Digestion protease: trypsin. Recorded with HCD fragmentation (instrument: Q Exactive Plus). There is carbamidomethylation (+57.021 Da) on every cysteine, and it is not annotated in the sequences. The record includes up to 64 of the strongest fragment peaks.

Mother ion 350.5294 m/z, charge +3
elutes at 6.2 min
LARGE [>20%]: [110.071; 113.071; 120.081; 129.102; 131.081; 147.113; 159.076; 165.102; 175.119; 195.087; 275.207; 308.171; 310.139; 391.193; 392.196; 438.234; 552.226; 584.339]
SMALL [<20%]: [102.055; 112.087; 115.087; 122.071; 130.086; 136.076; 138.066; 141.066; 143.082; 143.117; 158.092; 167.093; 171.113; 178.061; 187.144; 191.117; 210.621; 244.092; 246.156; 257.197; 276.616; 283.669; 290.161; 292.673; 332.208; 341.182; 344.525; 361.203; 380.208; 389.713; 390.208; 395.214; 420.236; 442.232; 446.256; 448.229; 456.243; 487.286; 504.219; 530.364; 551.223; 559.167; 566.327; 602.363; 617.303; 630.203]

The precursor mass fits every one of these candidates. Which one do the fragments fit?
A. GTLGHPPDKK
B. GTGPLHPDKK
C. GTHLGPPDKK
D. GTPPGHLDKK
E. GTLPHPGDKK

A
How many b and y ions does each candidate match? 9 for A, 5 for B, 7 for C, 4 for D and 6 for E.

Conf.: firm, 99%
Peak assignments: 147.11 [y1] | 275.21 [y2] | 487.29 [y4] | 584.34 [y5] | 292.67 [y5^2+] | 361.20 [y6^2+] | 389.71 [y7^2+] | 446.26 [y8^2+] | 159.08 [b2] | 129.10 [y1-H2O] | 130.09 [y1-NH3] | 257.20 [y2-H2O] | 566.33 [y5-H2O] | 283.67 [y5-H2O^2+] | 141.07 [b2-H2O] | 448.23 [b5-H2O] | 131.08 [a2] | 344.53 [precursor-H2O^3+] | 308.17 [internal LGH] | 310.14 [internal PPD] | 341.18 [internal PDK] | 438.23 [internal PPDK] | 110.07 [Imm-H]